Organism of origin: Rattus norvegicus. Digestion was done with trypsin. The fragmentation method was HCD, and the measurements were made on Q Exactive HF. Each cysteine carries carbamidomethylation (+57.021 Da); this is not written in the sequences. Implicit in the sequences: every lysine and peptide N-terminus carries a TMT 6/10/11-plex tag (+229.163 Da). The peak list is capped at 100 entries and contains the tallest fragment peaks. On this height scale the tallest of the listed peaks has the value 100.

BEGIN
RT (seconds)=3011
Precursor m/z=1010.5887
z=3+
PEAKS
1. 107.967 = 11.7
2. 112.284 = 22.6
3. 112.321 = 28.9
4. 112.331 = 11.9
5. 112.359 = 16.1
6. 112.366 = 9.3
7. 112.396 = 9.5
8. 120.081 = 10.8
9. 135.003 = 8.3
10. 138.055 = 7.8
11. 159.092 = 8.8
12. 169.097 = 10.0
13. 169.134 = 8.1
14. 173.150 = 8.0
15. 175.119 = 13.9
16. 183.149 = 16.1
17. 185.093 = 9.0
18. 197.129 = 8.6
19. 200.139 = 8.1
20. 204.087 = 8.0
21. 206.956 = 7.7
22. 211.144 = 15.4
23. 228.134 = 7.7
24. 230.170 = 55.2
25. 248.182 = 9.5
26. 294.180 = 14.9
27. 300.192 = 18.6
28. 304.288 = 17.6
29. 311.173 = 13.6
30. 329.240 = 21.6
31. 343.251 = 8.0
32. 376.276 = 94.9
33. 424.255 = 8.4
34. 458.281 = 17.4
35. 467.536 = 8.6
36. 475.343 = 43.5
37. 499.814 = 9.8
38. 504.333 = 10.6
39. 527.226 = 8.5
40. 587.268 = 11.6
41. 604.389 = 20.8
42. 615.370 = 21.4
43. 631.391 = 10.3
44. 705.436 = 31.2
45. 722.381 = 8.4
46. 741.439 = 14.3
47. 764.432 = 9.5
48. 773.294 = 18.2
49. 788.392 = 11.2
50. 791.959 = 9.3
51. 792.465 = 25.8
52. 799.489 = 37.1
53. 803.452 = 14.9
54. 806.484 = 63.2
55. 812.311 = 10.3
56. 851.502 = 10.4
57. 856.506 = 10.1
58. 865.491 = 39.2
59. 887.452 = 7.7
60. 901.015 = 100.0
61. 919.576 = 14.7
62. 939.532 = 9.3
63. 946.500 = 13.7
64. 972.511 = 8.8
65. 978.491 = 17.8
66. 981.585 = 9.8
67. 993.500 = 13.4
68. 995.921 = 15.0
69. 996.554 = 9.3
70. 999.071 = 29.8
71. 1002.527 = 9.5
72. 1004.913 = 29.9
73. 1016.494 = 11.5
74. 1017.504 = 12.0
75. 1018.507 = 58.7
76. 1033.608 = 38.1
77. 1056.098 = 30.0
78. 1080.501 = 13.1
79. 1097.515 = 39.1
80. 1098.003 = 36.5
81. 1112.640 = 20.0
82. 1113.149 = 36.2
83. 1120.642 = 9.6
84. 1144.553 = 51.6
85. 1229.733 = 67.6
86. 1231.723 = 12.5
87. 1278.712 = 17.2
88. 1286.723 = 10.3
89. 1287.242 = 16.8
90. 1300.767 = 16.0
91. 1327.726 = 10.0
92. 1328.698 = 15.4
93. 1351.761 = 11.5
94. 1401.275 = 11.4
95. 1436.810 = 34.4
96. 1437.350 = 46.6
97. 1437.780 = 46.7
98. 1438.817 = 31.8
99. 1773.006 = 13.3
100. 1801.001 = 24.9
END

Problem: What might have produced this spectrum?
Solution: VETGILRPGMVVTFAPVNITTEVK (99%)

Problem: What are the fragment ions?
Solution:
120.081,imm F
169.097,int. AP
169.134,int. PV-CO
197.129,int. PV
200.139,int. NI-CO
228.134,int. NI
230.170,tag ion
294.180,y3-NH3++
300.192,int. VVT
311.173,int. PVN
329.240,b1
376.276,y1
424.255,int. PVNI
458.281,b2
475.343,y2
499.814,b7++
604.389,y3
615.370,y9++
705.436,y4
741.439,b12++
791.959,b13++
806.484,y5
856.506,b14-H2O++
865.491,b14++
901.015,b15++
919.576,y6
939.532,y15++
981.585,b7-NH3
999.071,b17++
1004.913,precursor-NH3+++
1033.608,y7
1056.098,b18++
1112.640,b19++
1113.149,b19++ M+1
1229.733,y9
1286.723,y22++
1300.767,y10
1327.726,b23++
1801.001,b15

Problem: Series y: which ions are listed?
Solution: y1, y2, y3, y4, y5, y6, y7, y9, y10, y15 and y22.

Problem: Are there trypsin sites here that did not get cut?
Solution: Zero.

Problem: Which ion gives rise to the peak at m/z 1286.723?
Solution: Assignment for m/z 1286.723: y22++, i.e. the last 22 residues (TGILRPGMVVTFAPVNITTEVK), charge 2+.